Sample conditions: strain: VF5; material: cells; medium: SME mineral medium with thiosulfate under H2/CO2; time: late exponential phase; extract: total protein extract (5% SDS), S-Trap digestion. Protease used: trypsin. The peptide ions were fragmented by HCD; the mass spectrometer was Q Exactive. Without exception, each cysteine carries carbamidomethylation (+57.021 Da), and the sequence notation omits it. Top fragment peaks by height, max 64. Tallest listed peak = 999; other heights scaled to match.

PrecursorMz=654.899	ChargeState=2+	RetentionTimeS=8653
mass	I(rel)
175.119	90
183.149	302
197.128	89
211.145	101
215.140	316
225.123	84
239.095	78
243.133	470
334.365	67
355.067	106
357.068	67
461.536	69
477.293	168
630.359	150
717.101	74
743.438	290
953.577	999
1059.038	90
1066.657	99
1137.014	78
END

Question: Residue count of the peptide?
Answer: 11 residues long.

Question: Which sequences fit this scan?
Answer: ELLPILEQVVR (0.99)

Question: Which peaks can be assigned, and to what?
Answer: y1 (175.119), y5 (630.359), y6 (743.438), y8 (953.577), y8++ (477.293), y9 (1066.657), b2 (243.133), b2-H2O (225.123), a2 (215.140), internal-LP-CO (183.149), internal-LP (211.145)

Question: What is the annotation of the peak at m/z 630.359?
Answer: mz=630.359; ion=y5; description=the last 5 residues (EQVVR), charge 1+

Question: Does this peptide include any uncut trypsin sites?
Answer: It has none.

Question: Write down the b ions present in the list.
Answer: b2.

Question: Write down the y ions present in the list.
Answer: y1, y5, y6, y8 and y9.